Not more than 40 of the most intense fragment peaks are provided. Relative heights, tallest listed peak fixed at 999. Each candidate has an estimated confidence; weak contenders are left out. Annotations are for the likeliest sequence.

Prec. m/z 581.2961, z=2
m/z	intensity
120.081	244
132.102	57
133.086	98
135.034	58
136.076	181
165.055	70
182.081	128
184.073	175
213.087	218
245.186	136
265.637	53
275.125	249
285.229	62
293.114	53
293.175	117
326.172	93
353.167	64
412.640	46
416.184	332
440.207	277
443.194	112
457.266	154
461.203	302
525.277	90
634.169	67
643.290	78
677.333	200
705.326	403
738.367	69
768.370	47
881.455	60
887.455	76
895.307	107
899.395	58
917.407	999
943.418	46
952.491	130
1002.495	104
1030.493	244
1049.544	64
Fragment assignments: 132.102 (y1), 245.186 (y2), 457.266 (y4), 275.125 (b2), 461.203 (b3), 705.326 (b5), 353.167 (b5 2+), 917.407 (b7), 1030.493 (b8), 443.194 (b3-H2O), 899.395 (b7-H2O), 677.333 (a5), 1002.495 (a8), 213.087 (int PD), 326.172 (int PDL), 120.081 (F immonium)
Interpretation: HHWPFPDLL, probability 0.99
Precursor mass error: +0.8 ppm
Bonds covered: 5 of 8
Species: Homo sapiens
Observed mass: 1160.578 Da

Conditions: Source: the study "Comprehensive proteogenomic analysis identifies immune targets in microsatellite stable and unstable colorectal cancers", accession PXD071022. The specimen is from Homo sapiens. Recorded for this sample: material: primary tumor tissue (colon); clinical group: colorectal adenocarcinoma; extract: HLA class I peptides (W6/32 immunoprecipitation). The experiment did not involve protease digestion of the sample. The data come from Orbitrap Ascend.